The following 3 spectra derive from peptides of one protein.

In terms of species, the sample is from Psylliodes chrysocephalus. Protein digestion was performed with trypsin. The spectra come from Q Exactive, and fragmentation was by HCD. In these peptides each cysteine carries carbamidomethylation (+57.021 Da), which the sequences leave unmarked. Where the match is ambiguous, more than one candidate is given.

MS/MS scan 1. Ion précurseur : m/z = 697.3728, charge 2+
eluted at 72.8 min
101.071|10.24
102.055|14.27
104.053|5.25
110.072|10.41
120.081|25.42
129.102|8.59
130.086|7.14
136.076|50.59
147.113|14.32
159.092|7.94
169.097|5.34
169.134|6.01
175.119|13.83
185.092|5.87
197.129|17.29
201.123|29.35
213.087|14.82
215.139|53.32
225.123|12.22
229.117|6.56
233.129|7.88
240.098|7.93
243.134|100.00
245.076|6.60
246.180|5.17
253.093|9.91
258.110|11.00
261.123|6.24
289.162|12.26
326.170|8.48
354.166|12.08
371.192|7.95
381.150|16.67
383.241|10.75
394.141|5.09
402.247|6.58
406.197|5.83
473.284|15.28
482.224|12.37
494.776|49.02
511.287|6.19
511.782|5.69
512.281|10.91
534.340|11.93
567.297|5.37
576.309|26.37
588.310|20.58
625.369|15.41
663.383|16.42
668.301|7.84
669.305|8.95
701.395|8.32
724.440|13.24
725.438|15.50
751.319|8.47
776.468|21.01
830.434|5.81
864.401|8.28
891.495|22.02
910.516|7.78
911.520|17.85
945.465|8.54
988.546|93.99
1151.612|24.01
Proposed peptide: LEYPDIEFLVR (99%)
Annotation:
immonium E: 102.06
immonium F: 120.08
immonium Y: 136.08
y(1): 175.12
int. PD-CO: 185.09
int. DI-CO: 201.12
int. PD: 213.09
a(2): 215.14
b(2)-H2O: 225.12
int. DI: 229.12
int. YP-CO: 233.13
b(2): 243.13
int. YP: 261.12
int. PDI: 326.17
b(3): 406.20
y(8)++: 494.78
y(4): 534.34
y(9)++: 576.31
y(5): 663.38
y(6): 776.47
y(7): 891.50
y(8): 988.55
y(9): 1151.61
Another precursor seems to contribute: DHQPCIIFMDEIDAIGGR (3+, m/z 696.33): b(2) 253.09, y(3) 289.16, b(3) 381.15, y(4) 402.25, y(5) 473.28, y(6) 588.31, y(7) 701.40, b(6) 751.32, y(8) 830.43, b(7) 864.40, y(9) 945.47

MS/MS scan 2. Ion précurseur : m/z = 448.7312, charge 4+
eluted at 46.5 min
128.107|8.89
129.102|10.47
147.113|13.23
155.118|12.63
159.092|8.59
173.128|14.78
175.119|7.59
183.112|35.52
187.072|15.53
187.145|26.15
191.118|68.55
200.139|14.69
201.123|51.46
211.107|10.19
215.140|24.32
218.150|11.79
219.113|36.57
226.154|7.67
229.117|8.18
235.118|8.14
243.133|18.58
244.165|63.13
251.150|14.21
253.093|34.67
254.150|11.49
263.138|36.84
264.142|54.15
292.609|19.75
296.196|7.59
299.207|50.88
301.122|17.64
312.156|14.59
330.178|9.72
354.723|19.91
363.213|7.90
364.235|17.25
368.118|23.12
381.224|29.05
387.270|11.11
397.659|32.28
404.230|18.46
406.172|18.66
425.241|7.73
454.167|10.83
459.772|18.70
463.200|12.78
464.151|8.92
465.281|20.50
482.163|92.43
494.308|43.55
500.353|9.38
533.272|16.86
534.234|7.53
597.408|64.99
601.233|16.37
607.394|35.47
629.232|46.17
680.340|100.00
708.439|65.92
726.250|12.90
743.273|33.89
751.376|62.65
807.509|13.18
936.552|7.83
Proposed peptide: DHDNFNIEVTLLHPK (99%)
Annotation:
y(1)-H2O: 129.10
y(1): 147.11
y(3)++: 191.12
y(2)-H2O: 226.15
y(2): 244.17
b(2): 253.09
y(6)++: 354.72
y(3)-H2O: 363.21
int. LLH: 364.24
b(3): 368.12
y(3): 381.22
a(4): 454.17
y(8)-H2O++: 459.77
b(4)-H2O: 464.15
int. TLLH: 465.28
b(4): 482.16
y(4): 494.31
a(5): 601.23
y(5): 607.39
b(5): 629.23
y(6): 708.44
b(6)-NH3: 726.25
b(6): 743.27
y(7): 807.51
y(8): 936.55
Another precursor seems to contribute: FAFEWAK (2+, m/z 449.73): y(2) 218.15, b(2) 219.11, y(3) 404.23, y(4) 533.27, y(5) 680.34, y(6) 751.38

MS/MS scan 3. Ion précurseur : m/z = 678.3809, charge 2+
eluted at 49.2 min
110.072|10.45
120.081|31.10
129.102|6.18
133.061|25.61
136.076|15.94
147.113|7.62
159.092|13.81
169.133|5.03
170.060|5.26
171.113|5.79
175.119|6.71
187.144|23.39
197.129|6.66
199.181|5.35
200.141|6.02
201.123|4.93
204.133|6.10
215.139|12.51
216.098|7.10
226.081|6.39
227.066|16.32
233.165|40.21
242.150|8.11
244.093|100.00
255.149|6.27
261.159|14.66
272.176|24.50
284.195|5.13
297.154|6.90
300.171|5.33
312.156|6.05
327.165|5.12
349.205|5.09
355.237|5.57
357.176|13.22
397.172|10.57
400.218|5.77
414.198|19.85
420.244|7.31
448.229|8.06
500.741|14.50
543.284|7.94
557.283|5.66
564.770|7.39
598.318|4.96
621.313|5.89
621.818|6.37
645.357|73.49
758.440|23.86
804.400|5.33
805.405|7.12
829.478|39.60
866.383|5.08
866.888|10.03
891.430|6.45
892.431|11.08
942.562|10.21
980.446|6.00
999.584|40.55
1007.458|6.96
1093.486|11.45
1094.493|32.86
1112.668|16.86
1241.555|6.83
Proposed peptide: DQLGLALPQATTK (99%)
Annotation:
y(1)-H2O: 129.10
y(1): 147.11
int. LG: 171.11
a(2): 216.10
b(2)-H2O: 226.08
b(2)-NH3: 227.07
int. QL: 242.15
b(2): 244.09
int. LGL: 284.20
int. PQA: 297.15
y(3): 349.21
int. LGLA: 355.24
b(3): 357.18
b(4)-NH3: 397.17
b(4): 414.20
y(4): 420.24
b(6): 598.32
y(6): 645.36
y(7): 758.44
y(8): 829.48
y(9): 942.56
y(10): 999.58
y(11): 1112.67
Another precursor seems to contribute: IFSDSGALDSWR (2+, m/z 677.32): y(1) 175.12, b(2) 261.16, y(3) 448.23, y(7) 804.40, y(8) 891.43, y(10) 1093.49

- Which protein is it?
  Glucose-methanol-choline oxidoreductase N-terminal domain-containing protein (PSYICH_LOCUS8790, A0A9P0GFY0).

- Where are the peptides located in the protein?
  DQLGLALPQATTK (238-250), LEYPDIEFLVR (409-419), DHDNFNIEVTLLHPK (447-461).

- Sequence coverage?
  Out of 612 residues, 39; that is 6%.